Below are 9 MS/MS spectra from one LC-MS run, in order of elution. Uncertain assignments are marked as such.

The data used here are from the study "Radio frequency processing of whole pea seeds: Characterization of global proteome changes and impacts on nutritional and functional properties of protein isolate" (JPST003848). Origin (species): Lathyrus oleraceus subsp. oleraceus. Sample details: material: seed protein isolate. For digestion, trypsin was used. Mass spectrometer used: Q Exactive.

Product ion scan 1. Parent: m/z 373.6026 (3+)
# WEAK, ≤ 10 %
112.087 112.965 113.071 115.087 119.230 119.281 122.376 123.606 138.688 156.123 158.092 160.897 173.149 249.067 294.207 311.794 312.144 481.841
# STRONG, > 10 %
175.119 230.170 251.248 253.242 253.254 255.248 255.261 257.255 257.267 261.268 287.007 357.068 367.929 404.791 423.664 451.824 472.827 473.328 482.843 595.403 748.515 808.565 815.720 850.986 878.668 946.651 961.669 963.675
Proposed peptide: none found

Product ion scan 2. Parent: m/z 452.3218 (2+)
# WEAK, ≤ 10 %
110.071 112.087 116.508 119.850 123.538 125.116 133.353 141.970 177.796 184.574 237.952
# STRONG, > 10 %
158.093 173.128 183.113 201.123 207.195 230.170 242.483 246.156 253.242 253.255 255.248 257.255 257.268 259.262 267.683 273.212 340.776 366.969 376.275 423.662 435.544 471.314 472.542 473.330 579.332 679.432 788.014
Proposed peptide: none found

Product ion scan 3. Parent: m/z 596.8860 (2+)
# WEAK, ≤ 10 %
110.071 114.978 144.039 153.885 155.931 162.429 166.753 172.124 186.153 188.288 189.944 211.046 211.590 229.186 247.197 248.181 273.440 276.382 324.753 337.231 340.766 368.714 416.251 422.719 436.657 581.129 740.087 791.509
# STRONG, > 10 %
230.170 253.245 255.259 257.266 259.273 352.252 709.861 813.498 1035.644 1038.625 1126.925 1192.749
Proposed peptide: not identified

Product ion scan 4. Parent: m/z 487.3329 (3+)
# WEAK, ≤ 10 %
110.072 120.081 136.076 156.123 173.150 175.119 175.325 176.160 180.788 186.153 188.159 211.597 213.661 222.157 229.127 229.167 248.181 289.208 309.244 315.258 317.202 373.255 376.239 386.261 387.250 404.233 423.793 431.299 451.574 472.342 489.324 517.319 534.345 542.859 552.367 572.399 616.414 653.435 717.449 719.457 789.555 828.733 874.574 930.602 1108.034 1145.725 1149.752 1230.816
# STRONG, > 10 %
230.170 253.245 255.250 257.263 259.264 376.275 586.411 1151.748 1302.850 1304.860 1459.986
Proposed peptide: [TMT6plex]-SSIK[TMT6plex]PLK[TMT6plex] (possible)
Peak labels: y1 376.275 | y3 586.411 | y4++ 472.342 | y6++ 572.399 | b1 317.202 | b2 404.233 | b3 517.319 | b4 874.574 | b6++ 542.859 | b6-NH3++ 534.345 | a1 289.208 | a2 376.239 | a3 489.324 | precursor 1459.986 | intact tag 230.170

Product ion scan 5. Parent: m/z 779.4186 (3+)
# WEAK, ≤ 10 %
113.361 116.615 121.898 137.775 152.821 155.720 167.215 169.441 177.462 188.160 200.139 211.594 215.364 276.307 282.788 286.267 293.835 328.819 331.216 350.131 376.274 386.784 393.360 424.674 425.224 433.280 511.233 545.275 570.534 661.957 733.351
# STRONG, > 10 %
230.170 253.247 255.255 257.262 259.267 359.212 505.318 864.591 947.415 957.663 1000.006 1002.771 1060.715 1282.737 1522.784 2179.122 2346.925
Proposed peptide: no reliable match

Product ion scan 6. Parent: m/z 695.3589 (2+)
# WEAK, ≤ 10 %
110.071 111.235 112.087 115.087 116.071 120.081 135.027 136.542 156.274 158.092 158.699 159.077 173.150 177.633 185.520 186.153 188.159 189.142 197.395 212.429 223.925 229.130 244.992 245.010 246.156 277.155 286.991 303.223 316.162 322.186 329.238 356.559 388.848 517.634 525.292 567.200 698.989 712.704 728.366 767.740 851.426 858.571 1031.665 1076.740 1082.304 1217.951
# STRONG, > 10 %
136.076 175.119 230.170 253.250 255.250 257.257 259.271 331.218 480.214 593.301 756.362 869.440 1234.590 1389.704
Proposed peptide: [+229.1629]-TC[+45.9877]LYLTSSAR (probable)
Peak labels: y1 175.119 | y2 246.156 | b1 331.218 | b2 480.214 | b3 593.301 | b4 756.362 | b5 869.440 | y1-NH3 158.092 | y2-NH3 229.130 | y3-NH3 316.162 | a1 303.223 | a4 728.366 | precursor 1389.704 | immonium R-NH3 112.087 | immonium Y 136.076 | intact tag 230.170

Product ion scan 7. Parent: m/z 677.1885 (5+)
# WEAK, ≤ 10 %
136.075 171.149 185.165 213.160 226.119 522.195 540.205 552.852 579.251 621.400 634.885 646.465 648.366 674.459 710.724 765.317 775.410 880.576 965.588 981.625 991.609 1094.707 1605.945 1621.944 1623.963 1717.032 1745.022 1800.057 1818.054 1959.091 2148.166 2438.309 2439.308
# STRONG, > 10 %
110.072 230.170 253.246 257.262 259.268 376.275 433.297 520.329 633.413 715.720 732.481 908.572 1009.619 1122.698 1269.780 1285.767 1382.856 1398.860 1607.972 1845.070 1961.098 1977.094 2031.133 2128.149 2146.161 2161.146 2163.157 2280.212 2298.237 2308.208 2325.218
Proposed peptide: [+229.1629]-SK[+229.1629]PRTLFLPQC[+45.9877]TDADFILVVLSGK[+229.1629] (probable)
Source protein: Vicilin (Q702P0); Organism: Pisum sativum
Peak labels: y1 376.275 | y2 433.297 | y3 520.329 | y4 633.413 | y5 732.481 | b2 674.459 | b16 2325.218 | b17 2438.309 | a2 646.465 | intact tag 230.170

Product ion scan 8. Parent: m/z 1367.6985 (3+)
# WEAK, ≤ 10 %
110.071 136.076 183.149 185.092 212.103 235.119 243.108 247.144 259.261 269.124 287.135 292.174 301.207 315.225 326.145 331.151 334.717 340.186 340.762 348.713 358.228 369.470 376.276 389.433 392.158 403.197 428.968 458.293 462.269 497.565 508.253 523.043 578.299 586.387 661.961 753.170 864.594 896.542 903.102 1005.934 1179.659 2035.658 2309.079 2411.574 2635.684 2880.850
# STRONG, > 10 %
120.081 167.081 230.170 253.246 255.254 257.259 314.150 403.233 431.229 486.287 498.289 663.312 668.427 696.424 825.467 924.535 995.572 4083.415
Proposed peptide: not identified

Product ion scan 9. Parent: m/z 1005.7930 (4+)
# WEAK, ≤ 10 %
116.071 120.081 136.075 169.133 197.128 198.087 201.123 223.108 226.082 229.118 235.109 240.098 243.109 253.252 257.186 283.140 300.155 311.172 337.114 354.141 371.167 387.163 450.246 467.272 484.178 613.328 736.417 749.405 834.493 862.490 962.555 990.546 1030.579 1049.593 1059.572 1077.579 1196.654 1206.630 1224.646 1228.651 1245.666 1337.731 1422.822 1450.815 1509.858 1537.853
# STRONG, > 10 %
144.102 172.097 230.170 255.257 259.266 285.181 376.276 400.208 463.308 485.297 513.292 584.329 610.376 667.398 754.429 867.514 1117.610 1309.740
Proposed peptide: [+229.1629]-M[+15.9949]HFDLPLPLLFLPSAHSHSPSIIASEIC[+45.9877]ISVK[+229.1629] (likely)
Peak labels: y1 376.276 | y9 1224.646 | y10 1337.731 | y11 1450.815 | y12 1537.853 | y18++ 1077.579 | b8 1196.654 | b9 1309.740 | b10 1422.822 | y9-H2O 1206.630 | immonium F 120.081 | intact tag 230.170